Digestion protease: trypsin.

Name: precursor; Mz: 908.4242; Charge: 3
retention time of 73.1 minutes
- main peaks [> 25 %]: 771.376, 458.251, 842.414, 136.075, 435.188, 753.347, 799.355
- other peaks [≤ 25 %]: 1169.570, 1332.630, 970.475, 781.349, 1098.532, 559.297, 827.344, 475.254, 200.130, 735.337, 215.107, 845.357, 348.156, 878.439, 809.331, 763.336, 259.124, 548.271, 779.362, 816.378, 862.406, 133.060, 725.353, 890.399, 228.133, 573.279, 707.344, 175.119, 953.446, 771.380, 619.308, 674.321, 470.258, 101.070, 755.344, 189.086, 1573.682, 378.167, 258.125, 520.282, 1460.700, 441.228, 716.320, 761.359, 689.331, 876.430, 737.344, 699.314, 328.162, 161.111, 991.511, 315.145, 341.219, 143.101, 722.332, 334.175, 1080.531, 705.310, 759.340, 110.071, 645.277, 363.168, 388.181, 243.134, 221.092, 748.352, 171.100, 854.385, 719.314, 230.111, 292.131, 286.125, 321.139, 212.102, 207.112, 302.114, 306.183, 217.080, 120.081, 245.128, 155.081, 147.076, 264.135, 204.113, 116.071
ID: DVYGIAWASNWQYAQQAPTDPWR
Posterior probability: 0.99
Competing matches: none in contention
Monoisotopic mass: 2722.2564 Da | Error: -2.1 ppm | Bond coverage: 16 of 22 | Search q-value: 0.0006 | Precursor neutral mass: 2722.251 Da | Order not fixed by the main ion series: D1-Y3, W7-A8, S9-W11, P21-W22
Marked peaks: 101.070: Q immonium; 136.075: Y immonium; 175.119: y1; 328.162: int AQQ; 334.175: int YGI; 363.168: int QYA; 378.167: b3; 435.188: b4; 441.228: y3-NH3; 458.251: y3; 548.271: b5; 573.279: y4; 619.308: b6; 674.321: y5; 722.332: y12-NH3^2; 771.380: y6; 842.414: y7; 876.430: b8; 953.446: y8-NH3; 970.475: y8; 1080.531: y9-H2O; 1098.532: y9; 1169.570: y10; 1332.630: y11; 1460.700: y12